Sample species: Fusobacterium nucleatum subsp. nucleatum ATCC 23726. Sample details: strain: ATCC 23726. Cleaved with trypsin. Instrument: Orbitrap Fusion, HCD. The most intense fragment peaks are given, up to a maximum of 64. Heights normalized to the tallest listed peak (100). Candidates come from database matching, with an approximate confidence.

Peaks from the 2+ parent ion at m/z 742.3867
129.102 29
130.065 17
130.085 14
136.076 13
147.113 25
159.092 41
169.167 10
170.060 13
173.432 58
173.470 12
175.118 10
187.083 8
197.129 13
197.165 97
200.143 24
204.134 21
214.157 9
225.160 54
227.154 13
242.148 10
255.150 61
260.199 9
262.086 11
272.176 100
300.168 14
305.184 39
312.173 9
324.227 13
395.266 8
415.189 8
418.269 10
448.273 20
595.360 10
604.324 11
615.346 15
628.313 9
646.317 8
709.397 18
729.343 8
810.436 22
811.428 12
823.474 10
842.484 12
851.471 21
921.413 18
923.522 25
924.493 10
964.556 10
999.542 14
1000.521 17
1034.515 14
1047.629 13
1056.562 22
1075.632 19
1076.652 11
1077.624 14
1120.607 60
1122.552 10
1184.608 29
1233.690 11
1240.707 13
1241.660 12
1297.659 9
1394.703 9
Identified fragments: {"y1": 147.113, "y2": 260.199, "y4": 448.273, "y6": 709.397, "y7": 810.436, "y8": 923.522, "y11": 1184.608, "y12": 1297.659, "b2": 300.168, "y1-H2O": 129.102, "y1-NH3": 130.085, "y11-CH4SO": 1120.607, "y12-CH4SO": 1233.690, "a2": 272.176, "int. GGM(ox)": 262.086, "imm(W)": 159.092}
Call: WLGGM(ox)LTNFSTIK, confident, 99%
Theoretical neutral mass: 1482.7541 Da | Share of listed intensity explained: 34% | Cleavages seen: 8 of 12 | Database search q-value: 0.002 | Source protein: Small ribosomal subunit protein uS2 (rpsB, Q8RIH7) | Residues: 96-108 | Protein's organism: Fusobacterium nucleatum | Residues the ladder does not order: G3-M5, N8-F9, S10-T11